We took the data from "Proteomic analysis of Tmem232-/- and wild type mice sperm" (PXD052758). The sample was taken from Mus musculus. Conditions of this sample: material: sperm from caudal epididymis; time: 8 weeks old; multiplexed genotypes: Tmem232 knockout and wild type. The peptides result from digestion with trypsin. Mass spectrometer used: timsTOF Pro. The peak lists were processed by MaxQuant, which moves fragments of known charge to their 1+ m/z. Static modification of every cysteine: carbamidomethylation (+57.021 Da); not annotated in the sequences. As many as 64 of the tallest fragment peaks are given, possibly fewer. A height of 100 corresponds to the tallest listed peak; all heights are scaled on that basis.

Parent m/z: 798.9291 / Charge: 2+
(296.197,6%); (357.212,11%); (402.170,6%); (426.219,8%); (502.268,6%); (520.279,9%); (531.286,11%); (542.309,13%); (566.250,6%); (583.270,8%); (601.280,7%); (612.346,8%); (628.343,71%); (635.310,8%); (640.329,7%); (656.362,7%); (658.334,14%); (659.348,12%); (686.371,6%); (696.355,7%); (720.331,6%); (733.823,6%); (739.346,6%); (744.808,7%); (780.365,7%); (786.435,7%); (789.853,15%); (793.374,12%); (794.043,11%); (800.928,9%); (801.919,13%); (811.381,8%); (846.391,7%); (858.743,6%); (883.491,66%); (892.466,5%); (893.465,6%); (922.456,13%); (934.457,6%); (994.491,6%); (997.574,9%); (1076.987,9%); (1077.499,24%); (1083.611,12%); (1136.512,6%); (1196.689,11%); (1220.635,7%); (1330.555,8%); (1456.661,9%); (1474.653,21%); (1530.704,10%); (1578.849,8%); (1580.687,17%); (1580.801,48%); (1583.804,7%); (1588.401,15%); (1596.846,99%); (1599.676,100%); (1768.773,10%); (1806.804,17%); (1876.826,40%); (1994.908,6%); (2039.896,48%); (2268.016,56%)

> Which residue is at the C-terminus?
Lysine, symbol K.

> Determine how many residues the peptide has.
Length: 15 residues.

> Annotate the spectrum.
y6	658.334
y7	786.435
y8	883.491
y10	1083.611
y10^2	542.309
y11	1196.689
y12^2	656.362
b6	601.280
y3-18	357.212
y6-18	640.329
b6-18	583.270
b7-18	696.355
prec	1596.846

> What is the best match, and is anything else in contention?
GDLDISIPKPEGDLK, 0.99